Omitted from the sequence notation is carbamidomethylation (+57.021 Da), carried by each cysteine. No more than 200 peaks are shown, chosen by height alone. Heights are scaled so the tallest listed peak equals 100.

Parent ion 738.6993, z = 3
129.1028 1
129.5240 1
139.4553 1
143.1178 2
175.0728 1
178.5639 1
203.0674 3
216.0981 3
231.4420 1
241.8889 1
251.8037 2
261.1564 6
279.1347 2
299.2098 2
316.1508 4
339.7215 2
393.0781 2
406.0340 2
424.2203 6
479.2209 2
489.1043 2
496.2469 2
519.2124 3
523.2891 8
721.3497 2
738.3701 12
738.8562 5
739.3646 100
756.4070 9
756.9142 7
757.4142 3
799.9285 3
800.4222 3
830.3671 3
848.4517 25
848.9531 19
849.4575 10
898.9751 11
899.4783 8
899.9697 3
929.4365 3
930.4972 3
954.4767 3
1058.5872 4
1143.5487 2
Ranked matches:
* SDSQTPSPNEIKTEQSLAGPK, 90%
Modifications: none
Formula: C92H152N26O37
Calculated mass: 2213.0812 Da
Share of listed intensity explained: 38%
Protein match: Homeobox protein Hox-C10 (HOXC10, Q9NYD6)
Location: 204-224
Order not shown by the fragments: S1-D2, S3-Q4, P8-I11, T13-K21
Assigned peaks: 129.1028 -> y1-H2O; 175.0728 -> a2; 203.0674 -> b2; 216.0981 -> internal SQ; 519.2124 -> b5; 756.4070 -> y14++; 756.9142 -> y14++ M+1; 757.4142 -> y14++ M+2; 799.9285 -> y15++; 848.4517 -> y16++; 848.9531 -> y16++ M+1; 849.4575 -> y16++ M+2; 898.9751 -> y17++; 899.4783 -> y17++ M+1; 930.4972 -> y9; 1058.5872 -> y10

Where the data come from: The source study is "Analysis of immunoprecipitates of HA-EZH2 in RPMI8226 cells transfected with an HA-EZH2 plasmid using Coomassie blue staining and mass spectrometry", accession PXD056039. Organism of origin: Homo sapiens. Sample details: strain: RPMI8226; material: myeloma cell line immunoprecipitate; genotype: transfected with HA-EZH2 plasmid; treatment: anti-HA immunoprecipitation (bait HA-EZH2); extract: anti-HA immunoprecipitate, SDS-PAGE gel band, trypsin digest. Cleaved with trypsin. The measurements used LTQ Orbitrap as the mass spectrometer and HCD for fragmentation.